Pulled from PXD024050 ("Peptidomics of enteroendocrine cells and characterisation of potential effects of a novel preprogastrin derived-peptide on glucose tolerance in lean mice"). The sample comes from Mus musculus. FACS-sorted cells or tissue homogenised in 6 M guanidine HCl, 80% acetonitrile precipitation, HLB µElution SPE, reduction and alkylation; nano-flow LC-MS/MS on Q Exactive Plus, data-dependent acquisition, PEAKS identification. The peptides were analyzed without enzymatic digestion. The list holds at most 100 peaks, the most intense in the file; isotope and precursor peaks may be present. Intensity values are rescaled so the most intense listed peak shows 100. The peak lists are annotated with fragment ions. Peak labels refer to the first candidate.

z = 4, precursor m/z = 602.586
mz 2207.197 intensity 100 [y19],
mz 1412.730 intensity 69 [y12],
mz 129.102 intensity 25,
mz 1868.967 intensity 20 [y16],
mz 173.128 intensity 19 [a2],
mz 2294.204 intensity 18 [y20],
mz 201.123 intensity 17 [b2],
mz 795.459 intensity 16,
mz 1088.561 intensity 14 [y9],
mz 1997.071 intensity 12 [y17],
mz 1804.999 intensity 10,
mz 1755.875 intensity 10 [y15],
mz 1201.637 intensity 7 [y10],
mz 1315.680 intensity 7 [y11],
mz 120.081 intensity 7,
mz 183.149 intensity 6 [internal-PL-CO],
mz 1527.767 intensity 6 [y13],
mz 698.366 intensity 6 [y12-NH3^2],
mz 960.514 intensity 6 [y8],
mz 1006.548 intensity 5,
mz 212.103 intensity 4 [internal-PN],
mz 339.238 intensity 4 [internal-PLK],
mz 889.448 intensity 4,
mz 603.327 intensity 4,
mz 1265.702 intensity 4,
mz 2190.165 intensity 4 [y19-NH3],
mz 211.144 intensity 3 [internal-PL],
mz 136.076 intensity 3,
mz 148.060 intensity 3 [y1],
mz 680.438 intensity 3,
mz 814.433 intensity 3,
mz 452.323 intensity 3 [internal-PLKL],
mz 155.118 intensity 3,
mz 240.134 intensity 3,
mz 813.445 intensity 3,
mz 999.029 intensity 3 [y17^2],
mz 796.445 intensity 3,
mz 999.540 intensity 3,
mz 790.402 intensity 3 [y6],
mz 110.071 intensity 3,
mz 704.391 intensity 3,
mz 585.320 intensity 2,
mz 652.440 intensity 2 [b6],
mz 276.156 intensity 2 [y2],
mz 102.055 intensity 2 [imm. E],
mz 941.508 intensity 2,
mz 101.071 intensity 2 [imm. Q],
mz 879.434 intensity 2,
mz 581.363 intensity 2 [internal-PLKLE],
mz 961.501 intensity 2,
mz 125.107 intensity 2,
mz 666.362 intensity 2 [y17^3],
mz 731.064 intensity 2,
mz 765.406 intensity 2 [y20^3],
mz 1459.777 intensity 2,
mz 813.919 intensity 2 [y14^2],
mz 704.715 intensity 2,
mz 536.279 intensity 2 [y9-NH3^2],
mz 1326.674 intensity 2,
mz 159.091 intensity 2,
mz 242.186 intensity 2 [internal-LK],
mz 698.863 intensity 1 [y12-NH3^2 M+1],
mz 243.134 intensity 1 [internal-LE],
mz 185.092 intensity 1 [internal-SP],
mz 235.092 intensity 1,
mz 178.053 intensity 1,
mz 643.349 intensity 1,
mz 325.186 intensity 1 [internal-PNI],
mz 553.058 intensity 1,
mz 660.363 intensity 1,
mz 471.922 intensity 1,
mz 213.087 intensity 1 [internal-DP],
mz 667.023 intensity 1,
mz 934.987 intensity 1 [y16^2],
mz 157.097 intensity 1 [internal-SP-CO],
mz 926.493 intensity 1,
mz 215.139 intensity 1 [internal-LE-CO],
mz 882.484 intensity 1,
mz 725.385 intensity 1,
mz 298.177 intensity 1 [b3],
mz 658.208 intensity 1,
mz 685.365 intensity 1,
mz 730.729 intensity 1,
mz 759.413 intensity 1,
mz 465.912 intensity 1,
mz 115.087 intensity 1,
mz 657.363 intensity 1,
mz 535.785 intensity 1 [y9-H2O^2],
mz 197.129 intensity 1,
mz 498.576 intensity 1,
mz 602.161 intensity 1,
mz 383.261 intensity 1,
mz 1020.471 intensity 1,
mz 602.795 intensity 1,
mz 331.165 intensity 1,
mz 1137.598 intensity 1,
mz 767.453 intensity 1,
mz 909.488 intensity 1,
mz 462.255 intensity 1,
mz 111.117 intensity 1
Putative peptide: LSPLKLEVDPNIQAVRTQEKE (high, 99%)
Share of listed intensity explained: 72%
Bond coverage: 16 of 20
Source protein: Keratin, type II cytoskeletal 8 (Krt8, P11679)
Taxon: Mus musculus
Precursor neutral mass: 2406.315 Da
Stretches of unproven order: A14-V15, R16-E19